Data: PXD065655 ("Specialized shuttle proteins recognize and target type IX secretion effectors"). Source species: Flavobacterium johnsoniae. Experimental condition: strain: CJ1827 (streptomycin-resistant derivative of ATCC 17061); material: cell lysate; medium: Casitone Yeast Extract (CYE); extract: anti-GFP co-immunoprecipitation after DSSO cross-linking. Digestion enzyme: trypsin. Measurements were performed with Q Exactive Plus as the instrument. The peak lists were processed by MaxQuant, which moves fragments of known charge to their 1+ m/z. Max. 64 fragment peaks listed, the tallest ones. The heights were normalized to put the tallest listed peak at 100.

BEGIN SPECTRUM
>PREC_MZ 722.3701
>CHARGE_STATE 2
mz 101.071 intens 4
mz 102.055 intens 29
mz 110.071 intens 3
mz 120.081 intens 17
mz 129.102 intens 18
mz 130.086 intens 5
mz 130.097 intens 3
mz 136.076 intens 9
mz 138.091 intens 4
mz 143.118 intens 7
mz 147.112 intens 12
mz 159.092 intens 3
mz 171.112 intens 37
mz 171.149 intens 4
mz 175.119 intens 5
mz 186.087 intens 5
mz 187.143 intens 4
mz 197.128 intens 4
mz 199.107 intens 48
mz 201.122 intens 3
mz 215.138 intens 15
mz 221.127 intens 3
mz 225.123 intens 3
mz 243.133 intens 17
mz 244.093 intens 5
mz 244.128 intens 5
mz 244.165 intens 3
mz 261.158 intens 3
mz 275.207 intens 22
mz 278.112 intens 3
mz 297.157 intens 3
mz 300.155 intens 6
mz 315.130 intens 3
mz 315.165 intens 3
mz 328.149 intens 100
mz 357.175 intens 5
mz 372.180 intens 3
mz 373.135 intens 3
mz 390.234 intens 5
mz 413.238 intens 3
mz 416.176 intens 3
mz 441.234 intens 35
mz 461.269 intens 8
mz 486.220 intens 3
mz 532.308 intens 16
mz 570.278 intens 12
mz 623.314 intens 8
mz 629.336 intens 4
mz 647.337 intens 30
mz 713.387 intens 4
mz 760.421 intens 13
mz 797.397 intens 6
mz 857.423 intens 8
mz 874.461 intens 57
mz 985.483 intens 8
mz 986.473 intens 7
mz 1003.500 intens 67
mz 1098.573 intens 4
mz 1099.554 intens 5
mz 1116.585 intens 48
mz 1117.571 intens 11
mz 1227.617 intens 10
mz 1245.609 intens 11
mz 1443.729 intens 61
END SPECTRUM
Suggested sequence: (+27.99)-GIELENIDAADKK, 90%
Chemical formula: C61H102N16O24; Theoretical neutral mass: 1442.7253 Da; Error: +0.2 ppm; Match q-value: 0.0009; Precursor neutral mass: 1442.726 Da; Order not fixed by the main ion series: G1-I2
Peak identities: 328.149 (b3+) | 1003.500 (y9+) | 1443.729 (precursor+) | 874.461 (y8+) | 1116.585 (y10+) | 199.107 (b2+) | 171.112 (a2+) | 441.234 (b4+) | 647.337 (y6+) | 102.055 (E immonium) | 275.207 (y2+) | 129.102 (y1-H2O+) | 243.133 (internal IE) | 532.308 (y5+) | 215.138 (internal IE-CO) | 760.421 (y7+) | 570.278 (b5+) | 147.112 (y1+) | 1245.609 (y11+) | 1227.617 (y11-H2O+) | 985.483 (y9-H2O+) | 461.269 (y4+) | 857.423 (y8-NH3+) | 623.314 (y11++) | 986.473 (y9-NH3+) | 300.155 (a3+) | 797.397 (b7+) | 244.093 (internal EN) | 1099.554 (y10-NH3+) | 390.234 (y3+) | 357.175 (internal LEN) | 130.086 (y1-NH3+) | 244.128 (internal DK) | 1098.573 (y10-H2O+) | 413.238 (a4+) | 373.135 (internal DAAD) | 225.123 (internal IE-H2O) | 486.220 (internal ELEN) | 315.165 (y6-H2O++)